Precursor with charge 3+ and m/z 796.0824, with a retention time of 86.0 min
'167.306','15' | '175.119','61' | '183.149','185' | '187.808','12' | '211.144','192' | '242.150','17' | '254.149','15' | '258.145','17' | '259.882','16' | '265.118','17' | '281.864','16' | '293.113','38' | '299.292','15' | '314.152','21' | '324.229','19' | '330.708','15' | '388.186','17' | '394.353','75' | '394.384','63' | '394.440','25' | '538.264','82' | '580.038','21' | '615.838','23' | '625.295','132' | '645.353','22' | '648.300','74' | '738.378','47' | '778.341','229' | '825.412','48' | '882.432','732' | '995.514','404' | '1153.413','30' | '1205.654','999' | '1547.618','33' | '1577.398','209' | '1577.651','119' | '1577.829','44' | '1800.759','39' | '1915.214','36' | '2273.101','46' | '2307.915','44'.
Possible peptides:
#1 QLYENFLSSVPLLGSLSAYER [very high, 99%]
Theoretical neutral mass: 2385.2216 Da
Error: +1.6 ppm
Intensity explained: 78%
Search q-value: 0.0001
Protein: Camp-dependent protein kinase regulatory chain,putative (G4LUC8)
Observed mass: 2385.225 Da
Order taken from the database: Q1-L2, Y3-N5, F6-V10, P11-L12, A18-E20
Explained peaks:
175.12 → y1
183.15 → int. PL-CO
211.14 → int. PL
242.15 → b2
258.15 → int. LGS
265.12 → int. YE-CO
293.11 → int. YE
324.23 → int. PLL
388.19 → b3-NH3
538.26 → y4
625.30 → y5
648.30 → b5
738.38 → y6
778.34 → b6-NH3
825.41 → y7
882.43 → y8
995.51 → y9
1205.65 → y11

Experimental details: The sample was taken from Schistosoma mansoni. Experimental condition: material: esophageal fragment; time: adult, 45 days after mouse infection. Protein cleavage by trypsin.